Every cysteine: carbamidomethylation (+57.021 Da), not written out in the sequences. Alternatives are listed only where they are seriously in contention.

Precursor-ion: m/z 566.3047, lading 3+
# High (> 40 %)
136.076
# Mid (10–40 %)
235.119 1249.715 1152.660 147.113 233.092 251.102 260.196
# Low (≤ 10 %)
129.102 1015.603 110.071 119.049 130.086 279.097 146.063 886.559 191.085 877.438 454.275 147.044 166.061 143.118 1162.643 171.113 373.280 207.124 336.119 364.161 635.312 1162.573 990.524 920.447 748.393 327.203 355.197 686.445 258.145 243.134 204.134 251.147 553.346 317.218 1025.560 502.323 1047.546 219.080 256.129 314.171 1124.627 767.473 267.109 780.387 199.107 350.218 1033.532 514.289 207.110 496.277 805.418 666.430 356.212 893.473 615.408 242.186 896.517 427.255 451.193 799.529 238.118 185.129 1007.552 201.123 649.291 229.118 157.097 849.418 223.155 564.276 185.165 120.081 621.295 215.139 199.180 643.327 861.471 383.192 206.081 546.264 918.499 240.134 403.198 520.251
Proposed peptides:
- MSPTGVVEETLVHIGK (prob. 90%)
Modifications: none
Precursor mass error: +3.4 ppm
Cleavages seen: 11 of 15
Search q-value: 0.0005
Precursor neutral mass: 1695.892 Da
Stretches of unproven order: M1-S2, P3-V6
Peak assignments: [(110.07, "imm(H)"), (129.10, "y1-18"), (130.09, "y1-17"), (147.11, "y1"), (191.09, "a2"), (204.13, "y2"), (219.08, "b2"), (317.22, "y3"), (454.28, "y4"), (553.35, "y5"), (666.43, "y6"), (767.47, "y7"), (896.52, "y8"), (1007.55, "y9-18"), (1025.56, "y9"), (1124.63, "y10")]

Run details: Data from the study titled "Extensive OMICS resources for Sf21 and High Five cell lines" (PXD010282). Organisms in this study: Spodoptera frugiperda and Trichoplusia ni. Recorded for this sample: strain: Sf21; material: cells; extract: tryptic peptides, high pH reversed-phase prefractionated; method: MaxQuant Andromeda peak list, HCD FTMS. Cleaved with trypsin. Multiply charged fragments may be listed at their singly charged m/z, since the data were charge-deconvoluted.